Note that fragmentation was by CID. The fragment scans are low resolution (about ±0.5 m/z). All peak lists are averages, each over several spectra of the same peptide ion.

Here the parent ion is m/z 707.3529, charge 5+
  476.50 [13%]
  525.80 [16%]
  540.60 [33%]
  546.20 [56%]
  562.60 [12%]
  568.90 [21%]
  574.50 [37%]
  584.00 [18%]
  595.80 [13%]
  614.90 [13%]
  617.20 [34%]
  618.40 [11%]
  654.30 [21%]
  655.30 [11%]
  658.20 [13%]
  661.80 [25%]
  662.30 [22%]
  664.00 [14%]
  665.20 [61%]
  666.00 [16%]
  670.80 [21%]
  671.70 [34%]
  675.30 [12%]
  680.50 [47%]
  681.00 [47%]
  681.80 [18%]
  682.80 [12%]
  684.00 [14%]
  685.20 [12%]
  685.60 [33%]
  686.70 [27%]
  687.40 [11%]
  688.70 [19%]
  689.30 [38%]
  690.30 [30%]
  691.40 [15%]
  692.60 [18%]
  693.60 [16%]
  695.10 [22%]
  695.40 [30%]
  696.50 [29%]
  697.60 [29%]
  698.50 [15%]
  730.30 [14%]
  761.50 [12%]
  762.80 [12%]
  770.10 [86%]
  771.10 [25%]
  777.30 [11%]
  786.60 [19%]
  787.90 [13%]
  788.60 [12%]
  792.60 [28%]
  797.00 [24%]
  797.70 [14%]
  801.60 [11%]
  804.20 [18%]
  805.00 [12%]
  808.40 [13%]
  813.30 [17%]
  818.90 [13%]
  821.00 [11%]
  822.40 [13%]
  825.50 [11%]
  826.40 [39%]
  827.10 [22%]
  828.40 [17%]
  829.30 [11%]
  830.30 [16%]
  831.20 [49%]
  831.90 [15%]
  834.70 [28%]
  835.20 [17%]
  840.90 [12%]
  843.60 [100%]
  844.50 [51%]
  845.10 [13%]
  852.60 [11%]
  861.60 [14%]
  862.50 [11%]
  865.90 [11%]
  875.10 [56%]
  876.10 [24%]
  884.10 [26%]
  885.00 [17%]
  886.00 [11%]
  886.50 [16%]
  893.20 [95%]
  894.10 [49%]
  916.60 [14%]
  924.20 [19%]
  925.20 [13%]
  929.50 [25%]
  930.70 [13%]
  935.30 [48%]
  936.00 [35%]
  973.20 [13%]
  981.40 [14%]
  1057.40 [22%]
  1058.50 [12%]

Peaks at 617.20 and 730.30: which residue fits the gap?
The separation is 113.10, consistent with leucine or isoleucine (L/I) at residue mass 113.08.

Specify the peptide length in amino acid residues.
30 residues.

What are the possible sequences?
IVHHTSFEVMKDNPLVNYTHLPTEIMDHSK
Chance of being right: 0.99
Not ruled out: none in contention

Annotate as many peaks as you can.
y5 at 617.20; y6 at 730.30; y9 at 1057.40; y14^2 at 843.60; y15^2 at 893.20; b6 at 675.30; b7 at 822.40; b13^2 at 770.10; b15^2 at 875.10; b21^3 at 826.40; b24^3 at 935.30; y9 isotope at 1058.50

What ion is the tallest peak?
What appears at m/z 843.60 is y14^2, namely the last 14 residues (NYTHLPTEIMDHSK), charge 2+.

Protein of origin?
Sulfotransferase 1B1 (Sult1b1, P52847), residues 224 to 253.

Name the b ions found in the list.
b6, b7, b13, b15, b21 and b24.